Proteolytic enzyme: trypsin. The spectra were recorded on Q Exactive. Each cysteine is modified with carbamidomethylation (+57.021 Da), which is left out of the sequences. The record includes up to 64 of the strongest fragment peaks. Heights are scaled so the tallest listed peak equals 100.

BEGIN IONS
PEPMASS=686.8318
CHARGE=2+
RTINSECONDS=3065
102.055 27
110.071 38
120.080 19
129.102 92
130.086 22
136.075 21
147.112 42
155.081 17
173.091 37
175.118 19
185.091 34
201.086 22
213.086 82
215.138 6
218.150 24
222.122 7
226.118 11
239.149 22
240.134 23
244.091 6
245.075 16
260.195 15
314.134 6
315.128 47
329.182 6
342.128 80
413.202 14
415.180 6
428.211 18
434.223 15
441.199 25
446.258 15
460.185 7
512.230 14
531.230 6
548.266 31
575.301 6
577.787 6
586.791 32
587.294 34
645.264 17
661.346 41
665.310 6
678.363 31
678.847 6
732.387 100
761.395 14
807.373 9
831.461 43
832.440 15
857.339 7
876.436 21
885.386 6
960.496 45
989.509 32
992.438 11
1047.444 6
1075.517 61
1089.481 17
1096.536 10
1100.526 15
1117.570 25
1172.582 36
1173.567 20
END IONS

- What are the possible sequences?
  AEPDEVALNSEAK
Probability correct: 99%
Alternative assignments: none

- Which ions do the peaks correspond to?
  102.055 is imm. E; 129.102 is y1-H2O; 130.086 is y1-NH3; 147.112 is y1; 173.091 is a2; 201.086 is b2; 218.150 is y2; 329.182 is y3-H2O; 342.128 is internal EPD; 415.180 is internal DEVA; 434.223 is y4; 441.199 is internal PDEV; 512.230 is internal PDEVA; 548.266 is y5; 577.787 is y11-H2O++; 586.791 is y11++; 587.294 is y11++ 13C; 661.346 is y6; 732.387 is y7; 831.461 is y8; 960.496 is y9; 1075.517 is y10; 1172.582 is y11

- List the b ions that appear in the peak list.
  b2.

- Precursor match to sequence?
  We calculate m/z 686.8332, so the error is -2.0 ppm.